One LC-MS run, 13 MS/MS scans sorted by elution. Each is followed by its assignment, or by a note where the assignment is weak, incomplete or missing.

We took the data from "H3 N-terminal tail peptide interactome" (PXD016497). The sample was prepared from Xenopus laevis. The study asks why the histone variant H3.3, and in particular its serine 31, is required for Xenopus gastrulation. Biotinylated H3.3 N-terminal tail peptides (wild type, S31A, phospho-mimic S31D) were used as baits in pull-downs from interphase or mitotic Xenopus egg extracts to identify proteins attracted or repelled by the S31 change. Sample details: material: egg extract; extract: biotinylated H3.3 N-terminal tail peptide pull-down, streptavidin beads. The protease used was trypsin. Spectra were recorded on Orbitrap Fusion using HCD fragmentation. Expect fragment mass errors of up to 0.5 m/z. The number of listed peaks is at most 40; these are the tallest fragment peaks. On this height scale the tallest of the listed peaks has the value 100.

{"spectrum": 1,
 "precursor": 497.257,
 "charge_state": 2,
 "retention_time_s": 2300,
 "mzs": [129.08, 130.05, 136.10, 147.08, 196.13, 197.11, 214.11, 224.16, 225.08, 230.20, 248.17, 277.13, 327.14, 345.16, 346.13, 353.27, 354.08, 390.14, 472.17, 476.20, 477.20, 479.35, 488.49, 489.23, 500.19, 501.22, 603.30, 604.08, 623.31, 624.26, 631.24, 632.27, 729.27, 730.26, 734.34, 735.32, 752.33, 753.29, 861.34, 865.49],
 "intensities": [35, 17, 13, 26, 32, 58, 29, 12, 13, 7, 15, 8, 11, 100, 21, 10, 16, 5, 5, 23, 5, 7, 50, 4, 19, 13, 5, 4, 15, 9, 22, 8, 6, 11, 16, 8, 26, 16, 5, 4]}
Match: QIEFMPTK (prob. 99%)
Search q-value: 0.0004
Peak identities: 147.08 is y1+ | 248.17 is y2+ | 345.16 is y3+ | 476.20 is y4+ | 623.31 is y5+ | 752.33 is y6+ | 865.49 is y7+ | 129.08 is y1-H2O+ | 230.20 is y2-H2O+ | 327.14 is y3-H2O+ | 734.34 is y6-H2O+ | 224.16 is b2-H2O+ | 225.08 is b2-NH3+ | 353.27 is b3-H2O+ | 354.08 is b3-NH3+ | 500.19 is b4-H2O+ | 631.24 is b5-H2O+ | 729.27 is b6-NH3+ | 214.11 is a2+ | 488.49 is parent-H2O++ | 477.20 is y4+ isotope | 753.29 is y6+ isotope

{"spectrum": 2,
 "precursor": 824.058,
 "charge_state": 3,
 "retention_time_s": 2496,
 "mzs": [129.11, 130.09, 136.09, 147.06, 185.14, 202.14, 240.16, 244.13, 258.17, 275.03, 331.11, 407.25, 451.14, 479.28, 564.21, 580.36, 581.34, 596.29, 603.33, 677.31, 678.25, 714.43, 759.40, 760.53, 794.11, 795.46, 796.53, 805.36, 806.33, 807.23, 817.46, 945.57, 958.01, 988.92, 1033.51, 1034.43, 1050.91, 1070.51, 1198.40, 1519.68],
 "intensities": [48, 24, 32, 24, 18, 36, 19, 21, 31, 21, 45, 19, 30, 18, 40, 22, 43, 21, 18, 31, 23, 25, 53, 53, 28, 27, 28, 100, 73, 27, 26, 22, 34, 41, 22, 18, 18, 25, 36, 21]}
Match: SNEYSIEKPM[Oxidation]EILDQDKQMR (prob. 90%)
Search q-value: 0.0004
Peak identities: 677.31 is y5+ | 805.36 is y6+ | 1033.51 is y8+ | 1519.68 is y12+ | 945.57 is y15++ | 988.92 is y16++ | 1070.51 is y17++ | 714.43 is y17+++ | 202.14 is b2+ | 331.11 is b3+ | 581.34 is b5+ | 564.21 is b5-NH3+ | 795.46 is y19+++ or a7+ | 136.09 is imm(Y) | 1034.43 is y8+ isotope

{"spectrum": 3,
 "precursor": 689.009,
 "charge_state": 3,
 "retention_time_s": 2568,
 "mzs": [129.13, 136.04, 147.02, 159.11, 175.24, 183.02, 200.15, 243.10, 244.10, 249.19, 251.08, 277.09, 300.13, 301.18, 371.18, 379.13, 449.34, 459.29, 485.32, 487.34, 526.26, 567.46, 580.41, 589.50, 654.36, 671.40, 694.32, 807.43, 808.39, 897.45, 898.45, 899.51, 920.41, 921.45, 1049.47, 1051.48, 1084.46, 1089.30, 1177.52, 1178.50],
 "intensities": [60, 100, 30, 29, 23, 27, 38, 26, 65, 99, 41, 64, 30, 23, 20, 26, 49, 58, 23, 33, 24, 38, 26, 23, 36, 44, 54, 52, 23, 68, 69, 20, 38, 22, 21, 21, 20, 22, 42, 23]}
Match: IYIEGYENGEPEGELKPK (prob. 90%)
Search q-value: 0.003
Peak identities: 147.02 is y1+ | 244.10 is y2+ | 485.32 is y4+ | 243.10 is y4++ | 671.40 is y6+ | 897.45 is y8+ | 449.34 is y8++ | 277.09 is b2+ | 129.13 is y1-H2O+ | 654.36 is y6-NH3+ | 249.19 is a2+ | 136.04 is imm(Y)

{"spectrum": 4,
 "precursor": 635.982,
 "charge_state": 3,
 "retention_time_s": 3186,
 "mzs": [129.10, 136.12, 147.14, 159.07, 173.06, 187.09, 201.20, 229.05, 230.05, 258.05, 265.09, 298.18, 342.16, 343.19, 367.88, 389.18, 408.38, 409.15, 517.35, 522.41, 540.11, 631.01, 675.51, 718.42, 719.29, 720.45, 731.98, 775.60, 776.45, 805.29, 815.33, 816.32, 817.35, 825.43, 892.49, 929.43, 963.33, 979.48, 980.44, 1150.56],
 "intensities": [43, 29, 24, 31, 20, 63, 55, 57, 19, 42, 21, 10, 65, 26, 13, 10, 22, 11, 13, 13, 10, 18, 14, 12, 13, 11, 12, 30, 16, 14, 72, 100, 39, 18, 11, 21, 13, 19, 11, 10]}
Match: DAAVSLAESVEDKSDLEK (prob. 99%)
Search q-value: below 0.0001
Peak identities: 147.14 is y1+ | 389.18 is y3+ | 719.29 is y6+ | 963.33 is y8+ | 675.51 is y12++ | 731.98 is y13++ | 775.60 is y14++ | 517.35 is y14+++ | 187.09 is b2+ | 258.05 is b3+ | 816.32 is b16++ | 129.10 is y1-H2O+ | 631.01 is y11-H2O++ | 159.07 is a2+

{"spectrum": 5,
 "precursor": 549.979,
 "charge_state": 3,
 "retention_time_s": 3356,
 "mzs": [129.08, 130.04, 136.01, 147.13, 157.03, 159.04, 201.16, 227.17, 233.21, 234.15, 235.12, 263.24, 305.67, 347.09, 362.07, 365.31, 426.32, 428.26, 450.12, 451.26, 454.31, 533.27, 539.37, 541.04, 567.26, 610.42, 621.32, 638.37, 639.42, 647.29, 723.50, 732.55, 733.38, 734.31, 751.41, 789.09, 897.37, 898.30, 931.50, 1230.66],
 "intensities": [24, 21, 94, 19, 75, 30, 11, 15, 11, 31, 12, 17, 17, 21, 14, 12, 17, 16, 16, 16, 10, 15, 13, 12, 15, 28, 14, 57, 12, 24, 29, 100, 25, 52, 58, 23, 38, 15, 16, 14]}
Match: ALSRPILYSNWLSK (prob. 99%)
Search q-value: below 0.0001
Peak identities: 147.13 is y1+ | 234.15 is y2+ | 347.09 is y3+ | 533.27 is y4+ | 647.29 is y5+ | 734.31 is y6+ | 897.37 is y7+ | 732.55 is y12++ | 789.09 is y13++ | 428.26 is b4+ | 263.24 is b5++ | 638.37 is b6+ | 129.08 is y1-H2O+ | 621.32 is b6-NH3+ | 157.03 is a2+ | 751.41 is b7+ or b13++ | 136.01 is imm(Y) | 159.04 is imm(W) | 639.42 is b6+ isotope | 898.30 is y7+ isotope

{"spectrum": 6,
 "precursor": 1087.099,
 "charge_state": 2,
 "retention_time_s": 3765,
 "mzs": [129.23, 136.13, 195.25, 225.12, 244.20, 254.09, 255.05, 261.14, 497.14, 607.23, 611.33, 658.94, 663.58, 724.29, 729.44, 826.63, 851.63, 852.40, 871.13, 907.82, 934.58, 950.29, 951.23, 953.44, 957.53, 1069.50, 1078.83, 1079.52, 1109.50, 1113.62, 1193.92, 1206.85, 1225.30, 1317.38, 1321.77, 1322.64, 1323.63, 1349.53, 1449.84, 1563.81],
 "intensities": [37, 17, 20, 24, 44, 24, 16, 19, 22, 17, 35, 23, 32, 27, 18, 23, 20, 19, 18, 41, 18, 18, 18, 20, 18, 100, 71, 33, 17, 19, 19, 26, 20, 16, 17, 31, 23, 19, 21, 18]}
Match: no peptide assigned

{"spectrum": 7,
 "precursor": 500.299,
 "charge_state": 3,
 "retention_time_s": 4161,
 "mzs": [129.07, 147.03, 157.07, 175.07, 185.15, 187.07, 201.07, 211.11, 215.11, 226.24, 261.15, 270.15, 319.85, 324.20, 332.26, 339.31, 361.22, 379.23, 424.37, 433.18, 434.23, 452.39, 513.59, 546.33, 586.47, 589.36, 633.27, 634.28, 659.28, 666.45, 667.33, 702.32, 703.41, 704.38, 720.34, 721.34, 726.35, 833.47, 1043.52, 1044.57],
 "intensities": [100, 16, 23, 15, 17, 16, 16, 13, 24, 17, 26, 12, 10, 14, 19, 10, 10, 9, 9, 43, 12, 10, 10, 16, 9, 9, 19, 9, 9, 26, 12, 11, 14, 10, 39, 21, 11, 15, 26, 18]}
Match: VDLKPLLSSLTANK (prob. 99%)
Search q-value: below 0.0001
Peak identities: 147.03 is y1+ | 261.15 is y2+ | 332.26 is y3+ | 433.18 is y4+ | 546.33 is y5+ | 633.27 is y6+ | 720.34 is y7+ | 833.47 is y8+ | 1043.52 is y10+ | 586.47 is y11++ | 215.11 is b2+ | 666.45 is b6+ | 129.07 is y1-H2O+ | 187.07 is a2+ | 434.23 is y4+ isotope | 634.28 is y6+ isotope | 667.33 is b6+ isotope | 721.34 is y7+ isotope | 1044.57 is y10+ isotope

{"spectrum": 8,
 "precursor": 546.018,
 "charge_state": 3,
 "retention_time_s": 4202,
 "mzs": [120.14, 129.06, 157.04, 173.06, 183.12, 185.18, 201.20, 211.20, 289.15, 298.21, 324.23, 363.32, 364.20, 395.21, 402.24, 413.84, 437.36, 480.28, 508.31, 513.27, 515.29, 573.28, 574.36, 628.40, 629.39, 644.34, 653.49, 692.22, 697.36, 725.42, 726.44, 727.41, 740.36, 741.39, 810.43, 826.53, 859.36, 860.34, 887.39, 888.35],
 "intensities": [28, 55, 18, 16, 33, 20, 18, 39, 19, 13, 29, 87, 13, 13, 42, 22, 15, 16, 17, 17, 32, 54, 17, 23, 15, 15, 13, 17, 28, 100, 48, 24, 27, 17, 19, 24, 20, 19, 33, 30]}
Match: LAKPLSSLTPLILAAK (prob. 35%); IAKPLSSLTPLILAAK (prob. 35%); IAKPLSSLTPLIIAAK (prob. 15%); LAKPLSSLTPLIIAAK (prob. 15%)
The sequence fits with Ile and with Leu.
Peak identities under the best match: 289.15 is y3+ | 402.24 is y4+ | 515.29 is y5+ | 628.40 is y6+ | 725.42 is y7+ | 363.32 is y7++ | 826.53 is y8+ | 413.84 is y8++ | 508.31 is y15+++ | 185.18 is b2+ | 697.36 is b7+ | 810.43 is b8+ | 129.06 is y1-H2O+ | 653.49 is y13-H2O++ | 157.04 is b3++ or a2+

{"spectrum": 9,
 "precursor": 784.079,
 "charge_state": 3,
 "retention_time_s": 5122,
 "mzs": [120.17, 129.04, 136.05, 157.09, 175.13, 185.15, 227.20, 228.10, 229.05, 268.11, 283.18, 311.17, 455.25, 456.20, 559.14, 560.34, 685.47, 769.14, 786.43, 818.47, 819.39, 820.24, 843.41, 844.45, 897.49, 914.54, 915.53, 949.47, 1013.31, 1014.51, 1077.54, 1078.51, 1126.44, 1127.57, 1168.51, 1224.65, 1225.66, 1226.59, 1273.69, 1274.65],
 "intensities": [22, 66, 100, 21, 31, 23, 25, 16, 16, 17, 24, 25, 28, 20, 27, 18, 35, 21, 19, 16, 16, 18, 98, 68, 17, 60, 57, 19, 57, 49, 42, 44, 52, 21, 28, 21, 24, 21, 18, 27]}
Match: KVQVPNCDEIFYAGTGNLLLR (prob. 99%)
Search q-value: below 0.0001
Peak identities: 175.13 is y1+ | 685.47 is y6+ | 786.43 is y7+ | 843.41 is y8+ | 914.54 is y9+ | 1077.54 is y10+ | 1224.65 is y11+ | 455.25 is b4+ | 1013.31 is b9+ | 1126.44 is b10+ | 1273.69 is b11+ | 157.09 is y1-H2O+ | 897.49 is y9-NH3+ | 120.17 is imm(F) | 136.05 is imm(Y) | 844.45 is y8+ isotope | 1127.57 is b10+ isotope

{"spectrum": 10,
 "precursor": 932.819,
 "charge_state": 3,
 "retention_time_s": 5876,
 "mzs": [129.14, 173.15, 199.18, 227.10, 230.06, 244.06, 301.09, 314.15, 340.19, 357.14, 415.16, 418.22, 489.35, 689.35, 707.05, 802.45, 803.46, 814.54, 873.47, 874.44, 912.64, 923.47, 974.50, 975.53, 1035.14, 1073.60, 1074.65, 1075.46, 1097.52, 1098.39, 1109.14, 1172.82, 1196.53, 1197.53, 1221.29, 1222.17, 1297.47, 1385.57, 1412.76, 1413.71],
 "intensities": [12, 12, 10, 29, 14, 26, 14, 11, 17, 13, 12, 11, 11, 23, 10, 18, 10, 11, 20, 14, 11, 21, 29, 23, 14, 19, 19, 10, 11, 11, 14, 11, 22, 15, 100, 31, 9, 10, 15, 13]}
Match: NDANPETHAFVTSPEIVTALSIAGTLK (prob. 99%)
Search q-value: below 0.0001
Peak identities: 418.22 is y4+ | 489.35 is y5+ | 689.35 is y7+ | 802.45 is y8+ | 873.47 is y9+ | 974.50 is y10+ | 1073.60 is y11+ | 1412.76 is y14+ | 707.05 is y14++ | 230.06 is b2+ | 301.09 is b3+ | 415.16 is b4+ | 1097.52 is b10+ | 1196.53 is b11+ | 1297.47 is b12+ | 1098.39 is b21++ | 129.14 is y1-H2O+ | 803.46 is y8+ isotope | 874.44 is y9+ isotope | 975.53 is y10+ isotope | 1197.53 is b11+ isotope | 1413.71 is y14+ isotope

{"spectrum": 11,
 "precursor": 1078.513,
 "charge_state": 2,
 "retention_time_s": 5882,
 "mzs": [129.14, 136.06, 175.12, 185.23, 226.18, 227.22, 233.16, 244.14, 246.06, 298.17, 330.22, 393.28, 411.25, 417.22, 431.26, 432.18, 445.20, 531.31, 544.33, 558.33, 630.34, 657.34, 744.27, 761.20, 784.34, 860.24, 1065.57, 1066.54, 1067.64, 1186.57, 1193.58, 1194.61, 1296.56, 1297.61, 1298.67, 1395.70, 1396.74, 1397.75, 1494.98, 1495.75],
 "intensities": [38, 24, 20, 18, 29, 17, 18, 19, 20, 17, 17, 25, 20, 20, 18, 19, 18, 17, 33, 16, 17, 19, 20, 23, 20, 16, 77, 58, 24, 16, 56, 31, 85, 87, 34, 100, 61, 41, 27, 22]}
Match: MNADTEVVCGAPAIYLDFAR (prob. 99%)
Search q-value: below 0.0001
Peak identities: 175.12 is y1+ | 393.28 is y3+ | 784.34 is y6+ | 1065.57 is y9+ | 1193.58 is y11+ | 1296.56 is y12+ | 1395.70 is y13+ | 432.18 is b4+ | 761.20 is b7+ | 860.24 is b8+ | 744.27 is b7-NH3+ | 246.06 is b2+ or y2+ | 136.06 is imm(Y) | 1066.54 is y9+ isotope | 1194.61 is y11+ isotope | 1297.61 is y12+ isotope | 1396.74 is y13+ isotope

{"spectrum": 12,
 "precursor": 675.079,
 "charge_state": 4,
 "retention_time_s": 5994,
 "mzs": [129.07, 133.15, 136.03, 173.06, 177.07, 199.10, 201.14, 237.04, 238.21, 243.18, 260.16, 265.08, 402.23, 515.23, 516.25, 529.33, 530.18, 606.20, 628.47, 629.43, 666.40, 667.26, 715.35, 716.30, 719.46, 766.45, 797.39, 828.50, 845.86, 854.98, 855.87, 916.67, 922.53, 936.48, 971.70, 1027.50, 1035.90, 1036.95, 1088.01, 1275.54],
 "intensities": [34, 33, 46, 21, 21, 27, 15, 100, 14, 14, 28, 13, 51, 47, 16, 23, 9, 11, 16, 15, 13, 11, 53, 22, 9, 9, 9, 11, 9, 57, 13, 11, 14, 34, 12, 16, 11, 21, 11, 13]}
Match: TYTDFETLEKDFAEELVHPGDLK (prob. 90%)
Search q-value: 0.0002
Peak identities: 260.16 is y2+ | 529.33 is y5+ | 666.40 is y6+ | 1035.90 is y18++ | 265.08 is b2+ | 133.15 is b2++ | 628.47 is b5+ | 845.86 is b14++ | 129.07 is y1-H2O+ | 243.18 is y2-NH3+ | 854.98 is y15-H2O++ | 237.04 is a2+ | 136.03 is imm(Y) | 530.18 is y5+ isotope

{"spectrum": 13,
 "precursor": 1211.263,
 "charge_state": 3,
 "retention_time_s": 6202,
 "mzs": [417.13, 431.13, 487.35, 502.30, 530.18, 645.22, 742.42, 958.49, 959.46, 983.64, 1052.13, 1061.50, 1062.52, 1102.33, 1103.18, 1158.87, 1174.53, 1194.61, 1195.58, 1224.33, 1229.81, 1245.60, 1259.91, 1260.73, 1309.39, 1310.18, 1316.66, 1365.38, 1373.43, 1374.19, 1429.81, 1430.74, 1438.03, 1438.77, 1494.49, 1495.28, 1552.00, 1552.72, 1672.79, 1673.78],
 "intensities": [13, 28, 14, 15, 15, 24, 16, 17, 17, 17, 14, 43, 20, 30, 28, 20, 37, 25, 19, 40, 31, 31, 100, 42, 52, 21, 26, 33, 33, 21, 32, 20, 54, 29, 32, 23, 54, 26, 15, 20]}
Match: LSDDVDLEQVANETHGHVGADLAALCSEAALQAIR (prob. 99%)
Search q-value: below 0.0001
Peak identities: 487.35 is y4+ | 742.42 is y7+ | 958.49 is y9+ | 1061.50 is y10+ | 1174.53 is y11+ | 1245.60 is y12+ | 1316.66 is y13+ | 1429.81 is y14+ | 983.64 is y20++ | 1052.13 is y21++ | 1224.33 is y24++ | 1259.91 is y25++ | 1309.39 is y26++ | 1373.43 is y27++ | 1438.03 is y28++ | 1494.49 is y29++ | 1552.00 is y30++ | 431.13 is b4+ | 530.18 is b5+ | 645.22 is b6+ | 1229.81 is b24++ | 502.30 is a5+ | 1102.33 is b21++ or y22++ | 1158.87 is b22++ or y23-NH3++ | 1672.79 is y17+ or b33++ | 1062.52 is y10+ isotope | 1430.74 is y14+ isotope